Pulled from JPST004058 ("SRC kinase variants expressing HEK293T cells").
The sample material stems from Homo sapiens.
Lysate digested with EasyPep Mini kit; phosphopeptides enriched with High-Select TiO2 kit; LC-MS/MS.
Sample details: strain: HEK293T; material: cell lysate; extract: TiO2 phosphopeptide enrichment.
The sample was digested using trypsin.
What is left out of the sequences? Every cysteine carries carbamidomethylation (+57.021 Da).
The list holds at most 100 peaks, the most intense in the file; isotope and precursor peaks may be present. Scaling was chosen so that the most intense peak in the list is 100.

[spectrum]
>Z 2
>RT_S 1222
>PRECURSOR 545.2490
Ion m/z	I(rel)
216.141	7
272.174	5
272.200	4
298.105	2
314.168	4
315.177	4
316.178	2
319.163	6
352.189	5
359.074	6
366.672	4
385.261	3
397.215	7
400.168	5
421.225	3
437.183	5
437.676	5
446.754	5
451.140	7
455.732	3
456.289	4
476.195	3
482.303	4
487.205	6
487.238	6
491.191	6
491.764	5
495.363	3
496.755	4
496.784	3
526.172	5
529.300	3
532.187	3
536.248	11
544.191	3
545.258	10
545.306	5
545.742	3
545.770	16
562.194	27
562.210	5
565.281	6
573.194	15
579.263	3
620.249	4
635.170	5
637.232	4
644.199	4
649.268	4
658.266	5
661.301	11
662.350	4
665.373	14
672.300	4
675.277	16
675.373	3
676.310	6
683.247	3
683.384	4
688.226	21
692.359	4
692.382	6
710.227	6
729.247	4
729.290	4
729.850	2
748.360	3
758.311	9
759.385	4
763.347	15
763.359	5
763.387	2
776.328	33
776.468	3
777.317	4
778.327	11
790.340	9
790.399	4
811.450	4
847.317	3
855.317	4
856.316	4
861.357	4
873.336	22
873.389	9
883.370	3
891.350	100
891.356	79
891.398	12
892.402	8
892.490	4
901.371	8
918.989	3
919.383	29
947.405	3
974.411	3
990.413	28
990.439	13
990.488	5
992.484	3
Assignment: VVDTLY[Phospho]DGK
Posterior probability: 99%
Next best: none
Modifications: phosphorylation on Y6
Calculated monoisotopic mass: 1088.4791 Da
Error: +4.0 ppm
Intensity explained: 34%
Cleavages seen: 6 of 8
Species: Homo sapiens
Order not shown by the fragments: D7-K9
Peak assignments:
891.350  y(7)
776.328  y(6)
990.413  y(8)
562.194  y(4)
873.336  y(7)-H2O
675.277  y(5)
573.194  internal DTLY[Phospho]
536.248  precursor-H2O^2+
758.311  y(6)-H2O
397.215  b(4)-H2O
487.205  y(8)-NH3^2+
319.163  y(3)
437.183  y(7)-H2O^2+
314.168  b(3)